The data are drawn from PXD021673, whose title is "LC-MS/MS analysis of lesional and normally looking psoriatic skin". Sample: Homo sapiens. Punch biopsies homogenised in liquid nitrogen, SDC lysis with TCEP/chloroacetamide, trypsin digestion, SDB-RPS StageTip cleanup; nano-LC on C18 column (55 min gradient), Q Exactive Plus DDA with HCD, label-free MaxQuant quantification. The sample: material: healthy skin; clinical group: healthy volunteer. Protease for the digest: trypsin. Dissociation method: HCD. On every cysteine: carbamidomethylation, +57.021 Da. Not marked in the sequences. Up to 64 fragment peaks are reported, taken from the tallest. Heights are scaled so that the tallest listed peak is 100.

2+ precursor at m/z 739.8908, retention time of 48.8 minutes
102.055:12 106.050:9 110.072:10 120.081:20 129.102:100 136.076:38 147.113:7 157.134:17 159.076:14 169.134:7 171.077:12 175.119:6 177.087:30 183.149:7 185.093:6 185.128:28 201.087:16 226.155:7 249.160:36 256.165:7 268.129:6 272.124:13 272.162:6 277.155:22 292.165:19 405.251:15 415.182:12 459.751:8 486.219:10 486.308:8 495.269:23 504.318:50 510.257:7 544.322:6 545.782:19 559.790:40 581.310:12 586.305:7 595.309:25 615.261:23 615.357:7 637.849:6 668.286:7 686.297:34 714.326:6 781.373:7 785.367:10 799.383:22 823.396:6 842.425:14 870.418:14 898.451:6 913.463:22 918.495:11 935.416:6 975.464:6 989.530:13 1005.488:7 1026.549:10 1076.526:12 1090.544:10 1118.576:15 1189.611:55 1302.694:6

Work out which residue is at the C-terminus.
Serine, written S.

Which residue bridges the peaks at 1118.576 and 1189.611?
The gap comes to 71.035. The residue that fits is alanine (A), residue mass 71.037.

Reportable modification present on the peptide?
No modification to report.

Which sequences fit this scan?
IYKVPSTEAEALAS [near certain]

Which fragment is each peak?
- 102.06: Imm-E
- 106.05: y1
- 136.08: Imm-Y
- 157.13: int. AL-CO
- 159.08: y2-H2O
- 177.09: y2
- 185.09: int. PS
- 185.13: int. AL
- 201.09: int. EA
- 249.16: a2
- 256.17: int. ALA
- 272.12: int. AEA
- 272.16: y3-H2O
- 277.16: b2
- 292.17: int. YK
- 405.25: b3
- 415.18: int. PSTE
- 459.75: b8²⁺
- 486.22: int. PSTEA
- 486.31: b4-H2O
- 495.27: b9²⁺
- 504.32: b4
- 559.79: b10²⁺
- 586.31: b11-H2O²⁺
- 595.31: b11²⁺
- 615.26: int. PSTEAE
- 918.50: b8
- 975.46: y10
- 989.53: b9
- 1118.58: b10
- 1189.61: b11
- 1302.69: b12

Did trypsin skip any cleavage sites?
1, namely after K3.

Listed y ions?
y1, y2 and y10.

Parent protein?
Rab GDP dissociation inhibitor beta (GDI2, P50395), residues 116 to 129.